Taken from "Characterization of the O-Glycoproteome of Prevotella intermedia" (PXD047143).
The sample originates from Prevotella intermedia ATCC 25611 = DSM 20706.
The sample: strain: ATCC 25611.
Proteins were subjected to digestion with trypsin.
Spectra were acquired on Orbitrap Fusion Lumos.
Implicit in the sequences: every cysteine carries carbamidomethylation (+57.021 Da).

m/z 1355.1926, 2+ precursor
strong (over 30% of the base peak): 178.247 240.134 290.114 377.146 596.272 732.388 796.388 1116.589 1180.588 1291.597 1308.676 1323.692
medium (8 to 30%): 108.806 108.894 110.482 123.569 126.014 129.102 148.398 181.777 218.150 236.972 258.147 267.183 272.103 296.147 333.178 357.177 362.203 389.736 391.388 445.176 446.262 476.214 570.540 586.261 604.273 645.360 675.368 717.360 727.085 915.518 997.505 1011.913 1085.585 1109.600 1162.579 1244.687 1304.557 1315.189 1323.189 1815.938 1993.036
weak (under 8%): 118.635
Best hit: VSAW(+31.99)AGIINSELQKPTSVSLSM(+15.99)TNK
Certainty: low, 40%
Other candidates: nothing close
Observed mass: 2708.371 Da
Fragment annotation: y3 at 362.203, y5 at 596.272, y7 at 796.388, y11 at 1180.588, y12 at 1308.676, y18 at 1993.036, b3 at 258.147, b4 at 476.214, b6 at 604.273, b7 at 717.360, y1-H2O at 129.102, y6-CH4SO at 645.360, y7-CH4SO at 732.388, y11-CH4SO at 1116.589, y11-H2O at 1162.579, y12-CH4SO at 1244.687, y17-CH4SO at 1815.938, b3-H2O at 240.134, b6-H2O at 586.261, precursor-CH4SO++ at 1323.189, internal-SAW(+31.99) at 377.146, precursor-CH4SO++ 13C at 1323.692